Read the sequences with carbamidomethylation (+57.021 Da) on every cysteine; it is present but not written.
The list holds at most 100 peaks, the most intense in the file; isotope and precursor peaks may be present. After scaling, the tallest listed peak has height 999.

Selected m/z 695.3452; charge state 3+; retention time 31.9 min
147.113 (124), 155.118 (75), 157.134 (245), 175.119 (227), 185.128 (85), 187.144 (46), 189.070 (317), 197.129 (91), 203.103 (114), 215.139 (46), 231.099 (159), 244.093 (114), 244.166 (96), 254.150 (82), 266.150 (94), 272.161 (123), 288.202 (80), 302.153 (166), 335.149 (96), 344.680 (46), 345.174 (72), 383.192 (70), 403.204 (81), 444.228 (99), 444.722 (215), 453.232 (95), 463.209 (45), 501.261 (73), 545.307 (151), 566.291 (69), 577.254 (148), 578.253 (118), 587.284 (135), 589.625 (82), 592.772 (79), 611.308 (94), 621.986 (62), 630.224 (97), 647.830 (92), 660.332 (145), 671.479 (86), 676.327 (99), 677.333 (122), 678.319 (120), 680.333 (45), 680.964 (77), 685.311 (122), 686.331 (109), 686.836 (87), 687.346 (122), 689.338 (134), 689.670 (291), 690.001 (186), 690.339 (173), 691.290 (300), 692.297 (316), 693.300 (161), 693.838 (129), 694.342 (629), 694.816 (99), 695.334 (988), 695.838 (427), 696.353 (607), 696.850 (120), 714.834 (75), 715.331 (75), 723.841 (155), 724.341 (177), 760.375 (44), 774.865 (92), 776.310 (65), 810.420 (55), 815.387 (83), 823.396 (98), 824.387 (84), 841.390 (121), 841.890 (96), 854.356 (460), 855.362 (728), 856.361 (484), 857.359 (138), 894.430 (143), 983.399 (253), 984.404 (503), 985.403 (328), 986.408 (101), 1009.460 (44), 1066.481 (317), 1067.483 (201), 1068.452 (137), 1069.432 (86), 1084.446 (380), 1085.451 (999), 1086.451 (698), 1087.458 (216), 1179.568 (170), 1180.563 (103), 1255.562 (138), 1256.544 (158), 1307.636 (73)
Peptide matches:
  [+26.0157]-QKQASHAQLGDAYDQEIR (moderate, 80%)
  other (very weak, 20%)
Fragment matches: y1 at 175.119, GDA internal at 244.093, b2-NH3 at 266.150, y2 at 288.202, b6-H2O++ at 344.680, b6-NH3++ at 345.174, b8-H2O++ at 444.228, b8-NH3++ at 444.722, b8++ at 453.232, b9-NH3++ at 501.261, y4 at 545.307, b11-NH3++ at 587.284, y5 at 660.332, p-H2O+++ at 689.338, p-NH3+++ at 689.670, p-NH3+++ isotope at 690.001, p-NH3+++ 2nd isotope at 690.339, b7-NH3 at 760.375, y6 at 823.396, y7 at 894.430, y8 at 1009.460, y9 at 1066.481, y9 isotope at 1067.483, y10 at 1179.568, y10 isotope at 1180.563

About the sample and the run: Species in the dataset: Homo sapiens and Mus musculus. Experimental condition: strain: hiPSC-derived induced neurons; material: induced neurons; time: 3 weeks; extract: postsynaptic density fraction. Proteins were proteolysed with trypsin. MS/MS on Q Exactive, fragmentation by HCD.